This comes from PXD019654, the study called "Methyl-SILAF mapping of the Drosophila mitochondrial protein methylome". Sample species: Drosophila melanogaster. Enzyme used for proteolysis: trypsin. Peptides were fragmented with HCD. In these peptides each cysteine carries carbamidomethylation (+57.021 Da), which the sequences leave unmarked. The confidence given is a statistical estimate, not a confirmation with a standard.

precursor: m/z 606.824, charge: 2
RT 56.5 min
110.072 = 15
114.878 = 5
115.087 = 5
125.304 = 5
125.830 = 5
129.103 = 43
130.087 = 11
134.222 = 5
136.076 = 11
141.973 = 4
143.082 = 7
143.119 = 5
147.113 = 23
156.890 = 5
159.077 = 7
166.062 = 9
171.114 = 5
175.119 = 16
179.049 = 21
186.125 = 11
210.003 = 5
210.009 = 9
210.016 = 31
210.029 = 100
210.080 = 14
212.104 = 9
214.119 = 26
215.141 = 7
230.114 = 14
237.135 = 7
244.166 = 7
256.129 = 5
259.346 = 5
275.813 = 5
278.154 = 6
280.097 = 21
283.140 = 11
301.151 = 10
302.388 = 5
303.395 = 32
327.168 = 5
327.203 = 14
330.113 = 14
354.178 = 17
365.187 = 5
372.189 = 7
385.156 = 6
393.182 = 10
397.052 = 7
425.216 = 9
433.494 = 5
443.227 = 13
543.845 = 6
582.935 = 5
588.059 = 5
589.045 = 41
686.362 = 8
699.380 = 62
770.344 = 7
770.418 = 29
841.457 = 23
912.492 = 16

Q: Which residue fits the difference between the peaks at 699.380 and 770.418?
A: Gap of 71.038 observed, consistent with residue mass 71.037 for alanine (A).

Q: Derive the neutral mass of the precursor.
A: By the relation M = (m/z − 1.00728) × 2, M is 1211.633 Da.

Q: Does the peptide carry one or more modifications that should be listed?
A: No, none.

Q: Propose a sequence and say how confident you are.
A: SAAAAAAPGGAIER - 99%

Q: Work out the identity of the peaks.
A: 159.077 b2, 175.119 y1, 212.104 b3-H2O, 214.119 internal-AAA, 230.114 b3, 283.140 b4-H2O, 301.151 b4, 354.178 b5-H2O, 372.189 b5, 425.216 b6-H2O, 443.227 b6, 699.380 y7, 770.418 y8, 841.457 y9, 912.492 y10

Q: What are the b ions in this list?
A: b2, b3, b4, b5 and b6.

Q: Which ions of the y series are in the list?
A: y1, y7, y8, y9 and y10.

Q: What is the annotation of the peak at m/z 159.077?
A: m/z 159.077, ion b2, the first 2 residues (SA), charge 1+.

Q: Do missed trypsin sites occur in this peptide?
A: Missed cleavages: none.